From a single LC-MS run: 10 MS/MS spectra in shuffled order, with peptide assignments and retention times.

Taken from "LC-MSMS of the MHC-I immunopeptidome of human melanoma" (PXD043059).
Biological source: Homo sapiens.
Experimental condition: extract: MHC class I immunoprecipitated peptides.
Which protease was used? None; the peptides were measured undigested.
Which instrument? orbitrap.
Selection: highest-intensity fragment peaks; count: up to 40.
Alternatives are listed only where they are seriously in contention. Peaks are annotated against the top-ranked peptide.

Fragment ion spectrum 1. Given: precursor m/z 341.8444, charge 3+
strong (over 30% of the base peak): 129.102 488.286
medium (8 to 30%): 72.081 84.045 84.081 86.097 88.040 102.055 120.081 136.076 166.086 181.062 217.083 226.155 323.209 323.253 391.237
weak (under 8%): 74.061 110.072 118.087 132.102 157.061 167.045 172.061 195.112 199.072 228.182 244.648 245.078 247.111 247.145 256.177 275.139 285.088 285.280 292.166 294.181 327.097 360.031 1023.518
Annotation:
166.086,y1 +F
294.181,y2 +K
391.237,y3 +P
488.286,y4 +P
244.648,y4(2+)
245.078,b2 +DE
88.040,a1
217.083,a2
1023.518,precursor
323.209,KPP internal
84.045,imm. E-18
84.081,imm. K-17
102.055,imm. E
120.081,imm. F
136.076,imm. Y
Peptide candidates:
  DEYKPPKF	firm
Elution time: 47.1 minutes

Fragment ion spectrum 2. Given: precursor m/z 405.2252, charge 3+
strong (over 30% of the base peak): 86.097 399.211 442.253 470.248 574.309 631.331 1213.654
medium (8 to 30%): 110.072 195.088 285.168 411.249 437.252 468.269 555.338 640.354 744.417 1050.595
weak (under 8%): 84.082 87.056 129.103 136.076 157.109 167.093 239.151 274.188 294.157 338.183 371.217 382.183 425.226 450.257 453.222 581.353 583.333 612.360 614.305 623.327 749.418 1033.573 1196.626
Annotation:
338.183,y2 +RY
437.252,y3 +V
574.309,y4 +H
631.331,y5 +G
744.417,y6 +L
285.168,b2 +RQ
399.211,b3 +N
470.248,b4 +A
583.333,b5 +L
640.354,b6 +G
614.305,y5-17
382.183,b3-17
453.222,b4-17
623.327,b6-17
371.217,a3
442.253,a4
555.338,a5
612.360,a6
1213.654,precursor
167.093,GH-28 internal
195.088,GH internal
294.157,GHV internal
450.257,GHVR internal
86.097,imm. L/I
87.056,imm. N
110.072,imm. H
136.076,imm. Y
Peptide candidates:
  RQNALGHVRY	firm
Elution time: 32.2 minutes

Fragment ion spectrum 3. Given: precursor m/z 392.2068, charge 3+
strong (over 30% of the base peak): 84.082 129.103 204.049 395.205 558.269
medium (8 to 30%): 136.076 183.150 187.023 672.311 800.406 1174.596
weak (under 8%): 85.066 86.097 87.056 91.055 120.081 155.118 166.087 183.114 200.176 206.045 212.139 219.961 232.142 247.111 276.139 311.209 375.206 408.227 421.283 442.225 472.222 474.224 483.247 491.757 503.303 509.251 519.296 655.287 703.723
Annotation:
395.205,y3 +GRY
558.269,y4 +Y
672.311,y5 +N
800.406,y6 +K
474.224,y7(2+) +M(ox)
375.206,b3 +KVM(ox)
503.303,b4 +K
655.287,y5-17
442.225,y7-64(2+)
311.209,b3-64
200.176,a2
84.082,imm. K-17
87.056,imm. N
136.076,imm. Y
Peptide candidates:
  KVM(ox)KNYGRY	firm
Elution time: 22.5 minutes

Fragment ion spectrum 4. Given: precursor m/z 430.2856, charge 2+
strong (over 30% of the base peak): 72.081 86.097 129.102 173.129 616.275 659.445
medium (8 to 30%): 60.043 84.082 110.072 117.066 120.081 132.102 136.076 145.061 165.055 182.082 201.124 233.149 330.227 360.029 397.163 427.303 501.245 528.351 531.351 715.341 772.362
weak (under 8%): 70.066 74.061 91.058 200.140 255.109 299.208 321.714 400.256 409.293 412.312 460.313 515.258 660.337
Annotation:
132.102,y1 +L
233.149,y2 +T
460.313,y4 +KV
531.351,y5 +A
659.445,y6 +K
330.227,y6(2+)
201.124,b2 +SI
400.256,b4 +KA
528.351,b5 +K
321.714,y6-17(2+)
60.043,a1
173.129,a2
200.140,KA internal
299.208,AKV internal
427.303,KAKV internal
72.081,imm. V
74.061,imm. T
84.082,imm. K-17
86.097,imm. L/I
Peptide candidates:
  SIKAKVTL	firm
Elution time: 40.6 minutes

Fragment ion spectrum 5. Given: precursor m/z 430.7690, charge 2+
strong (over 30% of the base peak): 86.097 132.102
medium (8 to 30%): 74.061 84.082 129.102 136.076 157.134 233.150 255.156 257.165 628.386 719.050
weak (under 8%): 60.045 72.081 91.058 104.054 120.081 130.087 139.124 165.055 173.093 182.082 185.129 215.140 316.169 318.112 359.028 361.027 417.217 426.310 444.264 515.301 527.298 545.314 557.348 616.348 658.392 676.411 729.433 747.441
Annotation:
132.102,y1 +L
233.150,y2 +T
676.411,y6
747.441,y7 +A
185.129,b2 +LA
426.310,b4 +KL
557.348,b5 +M
628.386,b6 +A
729.433,b7 +T
215.140,y2-18
417.217,y4-18
658.392,y6-18
157.134,a2
173.093,AT internal
316.169,LMA internal
444.264,AKLM internal
74.061,imm. T
84.082,imm. K-17
86.097,imm. L/I
104.054,imm. M
Peptide candidates:
  LAKLMATL	firm
Elution time: 67.1 minutes

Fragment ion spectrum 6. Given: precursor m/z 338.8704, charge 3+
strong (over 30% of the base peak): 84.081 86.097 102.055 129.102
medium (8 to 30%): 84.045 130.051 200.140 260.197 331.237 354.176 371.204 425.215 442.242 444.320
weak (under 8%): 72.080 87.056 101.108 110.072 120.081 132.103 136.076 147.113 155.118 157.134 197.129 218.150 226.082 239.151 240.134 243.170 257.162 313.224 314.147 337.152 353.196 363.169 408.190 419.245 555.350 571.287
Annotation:
132.103,y1 +L
260.197,y2 +K
331.237,y3 +A
444.320,y4 +L
257.162,b2 +KQ
371.204,b3 +N
442.242,b4 +A
571.287,b5 +E
243.170,y2-17
313.224,y3-18
555.350,y5-18
239.151,b2-18
240.134,b2-17
120.081,b2-18(2+)
353.196,b3-18
354.176,b3-17
425.215,b4-17
101.108,a1
200.140,AK internal
314.147,QNA internal
84.045,imm. E-18
84.081,imm. K-17
86.097,imm. L/I
87.056,imm. N
102.055,imm. E
Peptide candidates:
  KQNAELAKL	firm
Elution time: 37.9 minutes

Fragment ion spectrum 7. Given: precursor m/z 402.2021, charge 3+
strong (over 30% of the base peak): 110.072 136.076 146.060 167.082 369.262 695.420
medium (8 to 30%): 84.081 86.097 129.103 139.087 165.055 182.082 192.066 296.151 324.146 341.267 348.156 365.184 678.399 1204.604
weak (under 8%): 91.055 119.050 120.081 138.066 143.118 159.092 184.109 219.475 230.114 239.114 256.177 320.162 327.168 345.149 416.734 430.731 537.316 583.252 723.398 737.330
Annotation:
182.082,y1 +Y
345.149,y2 +Y
583.252,y4 +TH
324.146,b2 +HW
723.398,b6
430.731,b7(2+) +H
296.151,a2
84.081,imm. K-17
86.097,imm. L/I
110.072,imm. H
136.076,imm. Y
159.092,imm. W
Peptide candidates:
  HWKGITHYY	firm
Elution time: 42.1 minutes

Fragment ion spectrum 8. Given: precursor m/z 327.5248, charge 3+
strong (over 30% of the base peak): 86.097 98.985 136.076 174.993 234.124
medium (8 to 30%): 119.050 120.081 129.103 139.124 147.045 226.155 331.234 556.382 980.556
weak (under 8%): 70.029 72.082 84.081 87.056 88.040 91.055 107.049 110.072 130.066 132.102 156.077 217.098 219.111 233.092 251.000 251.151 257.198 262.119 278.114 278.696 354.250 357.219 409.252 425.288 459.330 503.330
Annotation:
132.102,y1 +L
331.234,y3 +KA
459.330,y4 +K
556.382,y5 +P
278.696,y5(2+)
409.252,y7(2+) +NF
278.114,b2 +YN
980.556,precursor
354.250,PKK internal
425.288,PKKA internal
84.081,imm. K-17
86.097,imm. L/I
87.056,imm. N
120.081,imm. F
136.076,imm. Y
Peptide candidates:
  YNFPKKAL	firm
Elution time: 46.0 minutes

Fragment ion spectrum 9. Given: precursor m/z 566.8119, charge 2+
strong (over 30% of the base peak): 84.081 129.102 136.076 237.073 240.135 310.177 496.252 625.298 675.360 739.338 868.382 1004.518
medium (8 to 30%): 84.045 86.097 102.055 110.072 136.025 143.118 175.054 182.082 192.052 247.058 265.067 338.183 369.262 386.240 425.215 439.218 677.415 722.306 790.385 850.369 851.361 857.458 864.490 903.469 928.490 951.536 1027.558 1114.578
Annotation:
182.082,y1 +Y
675.360,y5
338.183,y5(2+)
790.385,y6 +D
903.469,y7 +I
1004.518,y8 +T
951.536,b8
84.081,imm. K-17
86.097,imm. L/I
110.072,imm. H
136.076,imm. Y
Peptide candidates:
  KTIDLRSHY	firm
Elution time: 36.4 minutes

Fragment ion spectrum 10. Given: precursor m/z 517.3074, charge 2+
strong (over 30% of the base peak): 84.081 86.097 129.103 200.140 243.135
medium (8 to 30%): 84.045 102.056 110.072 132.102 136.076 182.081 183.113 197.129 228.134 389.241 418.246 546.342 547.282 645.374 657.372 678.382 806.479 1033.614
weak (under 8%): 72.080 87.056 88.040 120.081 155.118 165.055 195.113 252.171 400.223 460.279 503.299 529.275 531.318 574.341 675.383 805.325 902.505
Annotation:
132.102,y1 +L
389.241,y3 +KE
460.279,y4 +A
531.318,y5 +A
678.382,y6 +F
806.479,y7 +K
228.134,b2 +NL
503.299,b4 +KF
574.341,b5 +A
645.374,b6 +A
902.505,b8 +KE
243.135,y2-18
87.056,a1
200.140,a2
546.342,a5
1033.614,precursor
400.223,AAKE internal
418.246,KFAA internal
84.045,imm. E-18
84.081,imm. K-17
86.097,imm. L/I
102.056,imm. E
120.081,imm. F
Peptide candidates:
  NLKFAAKEL	firm
Elution time: 50.3 minutes